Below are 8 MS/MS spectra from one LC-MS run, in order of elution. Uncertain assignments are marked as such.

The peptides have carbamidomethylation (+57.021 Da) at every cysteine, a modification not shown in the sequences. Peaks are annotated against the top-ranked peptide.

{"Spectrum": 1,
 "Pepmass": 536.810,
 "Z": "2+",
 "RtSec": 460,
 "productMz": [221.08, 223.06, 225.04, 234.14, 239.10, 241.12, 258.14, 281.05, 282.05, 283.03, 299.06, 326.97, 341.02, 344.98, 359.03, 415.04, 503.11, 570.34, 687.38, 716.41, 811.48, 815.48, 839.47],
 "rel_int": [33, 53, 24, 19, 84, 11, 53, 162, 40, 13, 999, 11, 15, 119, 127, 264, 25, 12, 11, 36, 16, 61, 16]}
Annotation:
y2 +SK 234.14
y7 716.41
y8 +V 815.48
b2 +GK[+72.0211] 258.14
b5 +VGR 570.34
b8 +PTA 839.47
b2-NH3 241.12
a8 811.48
ID: GK[+72.0211]VGRPTASK [0.35]

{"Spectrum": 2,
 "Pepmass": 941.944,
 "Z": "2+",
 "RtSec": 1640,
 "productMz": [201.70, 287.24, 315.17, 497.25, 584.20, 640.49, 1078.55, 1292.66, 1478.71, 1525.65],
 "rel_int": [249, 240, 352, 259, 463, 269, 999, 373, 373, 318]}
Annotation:
y9 1078.55
y11 +DV 1292.66
y13 +GE 1478.71
ID: GPSYGEDVSNTTTAQK[+72.0211]R [0.40]

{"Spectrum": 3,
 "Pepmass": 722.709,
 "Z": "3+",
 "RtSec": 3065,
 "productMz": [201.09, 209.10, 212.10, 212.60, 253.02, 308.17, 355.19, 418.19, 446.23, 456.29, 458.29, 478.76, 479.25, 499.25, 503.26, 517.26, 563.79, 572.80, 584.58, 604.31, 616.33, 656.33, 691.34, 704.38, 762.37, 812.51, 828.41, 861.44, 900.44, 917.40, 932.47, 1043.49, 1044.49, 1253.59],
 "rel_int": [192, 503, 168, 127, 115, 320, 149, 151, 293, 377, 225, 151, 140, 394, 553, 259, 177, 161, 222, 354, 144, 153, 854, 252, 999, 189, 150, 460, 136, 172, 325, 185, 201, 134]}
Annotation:
y4 446.23
y5 +G 503.26
y6 +T 604.31
y7 +S 691.34
y8 +A 762.37
y9 +V 861.44
y10 +A 932.47
b4 418.19
b5 +V 517.26
b5-H2O 499.25
b11-H2O++ 572.80
b19-NH3++ 900.44
ID: STQTVAK[+72.0211]TTTAAAVASTGPSSR isolated at M+1 [0.40]

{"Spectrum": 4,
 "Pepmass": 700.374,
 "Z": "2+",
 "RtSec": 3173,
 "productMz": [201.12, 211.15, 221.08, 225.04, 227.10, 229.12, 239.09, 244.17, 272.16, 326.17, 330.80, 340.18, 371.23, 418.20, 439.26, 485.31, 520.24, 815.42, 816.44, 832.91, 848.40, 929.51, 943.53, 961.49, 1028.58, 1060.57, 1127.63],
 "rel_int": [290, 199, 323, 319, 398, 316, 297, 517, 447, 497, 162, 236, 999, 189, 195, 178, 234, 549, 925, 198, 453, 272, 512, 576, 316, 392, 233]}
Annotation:
y4 520.24
y6 +QK[+72.0211] 848.40
y7 +I 961.49
y8 +V 1060.57
b2 +LP 211.15
b3 +E 340.18
b4 +V 439.26
PEV internal 326.17
ID: LPEVIQK[+72.0211]CNAR [0.70]

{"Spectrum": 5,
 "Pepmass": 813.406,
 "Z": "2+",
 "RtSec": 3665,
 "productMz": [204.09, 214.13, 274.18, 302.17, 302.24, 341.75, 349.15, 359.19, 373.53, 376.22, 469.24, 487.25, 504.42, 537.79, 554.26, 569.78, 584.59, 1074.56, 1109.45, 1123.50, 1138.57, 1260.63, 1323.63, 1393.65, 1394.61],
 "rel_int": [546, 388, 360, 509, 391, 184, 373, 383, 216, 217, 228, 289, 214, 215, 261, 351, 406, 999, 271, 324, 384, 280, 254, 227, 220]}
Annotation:
y4 554.26
y9 1138.57
y9++ 569.78
y11 +GQ 1323.63
b2 +K[+72.0211]T 302.17
b3 +G 359.19
b4 +Q 487.25
y9-CH4SO 1074.56
b4-H2O 469.24
a2 274.18
ID: K[+72.0211]TGQPM[+15.9949]INLYTDR isolated at M+1 [0.40]

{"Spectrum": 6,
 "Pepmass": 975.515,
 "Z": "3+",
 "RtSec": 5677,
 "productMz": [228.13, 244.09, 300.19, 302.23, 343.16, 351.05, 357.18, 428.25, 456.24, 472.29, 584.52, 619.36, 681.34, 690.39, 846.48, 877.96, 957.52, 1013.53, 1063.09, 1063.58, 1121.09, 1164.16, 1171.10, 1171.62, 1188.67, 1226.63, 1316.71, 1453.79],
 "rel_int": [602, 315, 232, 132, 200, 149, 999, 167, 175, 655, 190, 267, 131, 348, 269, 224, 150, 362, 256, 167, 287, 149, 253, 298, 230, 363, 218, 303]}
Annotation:
y4 472.29
y5 +F 619.36
y6 +A 690.39
y8 +GV 846.48
y11 +TLQ 1188.67
y12 +Q 1316.71
y13 +H 1453.79
y15++ +TK[+72.0211] 877.96
y18++ +GVD 1013.53
y19++ +V 1063.09
y21++ +TD 1171.10
b2 +IN 228.13
b3 +E 357.18
b4 +V 456.24
y9-NH3 957.52
y22-NH3++ 1226.63
a4 428.25
NE internal 244.09
NEV internal 343.16
ID: INEVQTDVGVDTK[+72.0211]HQTLQGVAFPISR [0.75]

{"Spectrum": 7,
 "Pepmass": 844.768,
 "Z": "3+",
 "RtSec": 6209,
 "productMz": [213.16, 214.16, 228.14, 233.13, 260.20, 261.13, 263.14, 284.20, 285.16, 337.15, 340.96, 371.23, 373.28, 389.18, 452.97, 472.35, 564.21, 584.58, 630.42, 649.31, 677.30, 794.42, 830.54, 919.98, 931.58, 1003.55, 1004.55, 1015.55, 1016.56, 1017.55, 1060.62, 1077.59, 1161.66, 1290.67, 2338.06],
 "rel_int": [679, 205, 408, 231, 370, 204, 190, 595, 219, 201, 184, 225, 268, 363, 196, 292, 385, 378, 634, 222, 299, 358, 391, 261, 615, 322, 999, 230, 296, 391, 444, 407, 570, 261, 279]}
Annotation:
y2 +IK 260.20
y3 +L 373.28
y4 +V 472.35
y6 +GT 630.42
y7 +K[+72.0211] 830.54
y8 +T 931.58
y9 +E 1060.62
y10 +T 1161.66
b3 +IAV 284.20
GTVL internal 371.23
PFDGM[+15.9949] internal 564.21
PFDGM[+15.9949]I internal 677.30
ID: IAVYSCPFDGM[+15.9949]ITETK[+72.0211]GTVLIK isolated at M+1 [0.40]

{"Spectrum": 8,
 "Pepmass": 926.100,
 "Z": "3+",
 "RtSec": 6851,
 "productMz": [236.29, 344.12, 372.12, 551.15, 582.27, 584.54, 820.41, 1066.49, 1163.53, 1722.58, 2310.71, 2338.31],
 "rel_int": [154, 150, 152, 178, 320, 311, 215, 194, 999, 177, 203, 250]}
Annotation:
y6 820.41
y8 +MD 1066.49
y9 +P 1163.53
y9++ 582.27
PMD internal 344.12
ID: EYFGAFGEIENIELPMDTK[+72.0211]TNER isolated at M+1 [0.35]

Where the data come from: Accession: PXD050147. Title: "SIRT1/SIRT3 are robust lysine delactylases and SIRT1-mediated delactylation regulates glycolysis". The sample analysed here came from Homo sapiens. Protease for the digest: trypsin. Mass spectrometer Q Exactive HF, fragmentation HCD.